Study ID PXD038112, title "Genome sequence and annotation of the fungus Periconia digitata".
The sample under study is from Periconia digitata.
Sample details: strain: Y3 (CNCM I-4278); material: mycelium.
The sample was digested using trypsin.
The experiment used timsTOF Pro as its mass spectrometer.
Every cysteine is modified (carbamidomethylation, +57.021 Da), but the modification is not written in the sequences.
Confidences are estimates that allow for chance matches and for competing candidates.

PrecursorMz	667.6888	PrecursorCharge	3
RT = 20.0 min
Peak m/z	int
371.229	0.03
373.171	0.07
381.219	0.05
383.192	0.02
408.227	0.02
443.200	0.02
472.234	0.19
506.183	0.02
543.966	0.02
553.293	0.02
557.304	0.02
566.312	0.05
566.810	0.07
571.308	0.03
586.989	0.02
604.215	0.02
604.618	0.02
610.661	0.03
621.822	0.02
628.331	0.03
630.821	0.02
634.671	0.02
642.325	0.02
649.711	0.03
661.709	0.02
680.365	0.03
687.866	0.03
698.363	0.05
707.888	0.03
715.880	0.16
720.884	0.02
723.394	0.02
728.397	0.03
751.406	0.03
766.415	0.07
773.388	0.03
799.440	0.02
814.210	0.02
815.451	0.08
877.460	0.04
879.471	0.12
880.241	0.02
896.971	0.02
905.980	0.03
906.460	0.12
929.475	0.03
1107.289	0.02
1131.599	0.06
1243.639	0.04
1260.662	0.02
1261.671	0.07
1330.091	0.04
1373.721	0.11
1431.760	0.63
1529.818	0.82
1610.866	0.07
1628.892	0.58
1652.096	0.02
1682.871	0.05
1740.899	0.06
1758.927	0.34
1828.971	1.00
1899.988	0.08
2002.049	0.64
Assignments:
y3 +PHK	381.219
y6 +EGI	680.365
y8 +PE	906.460
y10 +PK	1131.599
y10 2+	566.312
y11 +E	1260.662
y11 2+	630.821
y12 +I	1373.721
y13 2+ +G	715.880
y14 +V	1529.818
y15 +V	1628.892
y16 2+ +E	879.471
y17 +A	1828.971
y18 +A	1899.988
b4	373.171
b5 +V	472.234
b6 +V	571.308
b7 +G	628.331
y10-H2O 2+	557.304
y11-NH3	1243.639
y11-H2O 2+	621.822
y15-H2O	1610.866
y16-NH3	1740.899
y17-H2O 2+	905.980
b6-H2O	553.293
b8-H2O	723.394
y10 2+ M+1	566.810
Top hit: TAAEVVGIEPKPEEGIPHK
Assignment confidence: 0.99
Modifications: none
Precursor error: -6.6 ppm
Bond coverage: 12 of 18
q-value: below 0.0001
Taxon: Periconia digitata
Precursor neutral mass: 2000.045 Da
Order not fixed by the main ion series: P10-K11, P12-E13, E14-I16, P17-K19